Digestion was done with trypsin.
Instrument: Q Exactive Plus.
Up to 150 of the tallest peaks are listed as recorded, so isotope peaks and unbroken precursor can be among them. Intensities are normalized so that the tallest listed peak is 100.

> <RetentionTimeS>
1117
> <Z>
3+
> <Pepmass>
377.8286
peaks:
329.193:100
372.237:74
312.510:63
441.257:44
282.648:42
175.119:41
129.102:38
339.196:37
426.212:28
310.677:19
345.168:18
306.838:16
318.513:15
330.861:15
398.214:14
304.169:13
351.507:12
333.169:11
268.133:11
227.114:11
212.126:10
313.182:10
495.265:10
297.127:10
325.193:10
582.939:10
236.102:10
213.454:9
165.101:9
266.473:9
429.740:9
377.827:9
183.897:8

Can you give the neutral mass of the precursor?
1130.464 Da, the result of (m/z minus 1.00728) times 3.

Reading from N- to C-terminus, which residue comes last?
Arginine [R].

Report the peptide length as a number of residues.
9 residues in total.

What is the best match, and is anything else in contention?
SRKS(ph)PS(ph)PGR [0.95]

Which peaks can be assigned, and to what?
165.101 [y3++]; 175.119 [y1]; 227.114 [b2-NH3]; 297.127 [y5++]; 329.193 [y3]; 345.168 [prec-H3PO4+++]; 372.237 [b3]; 377.827 [prec+++]; 398.214 [y4-H3PO4]; 441.257 [b4-H3PO4]; 495.265 [y5-H3PO4]

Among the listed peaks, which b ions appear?
b3.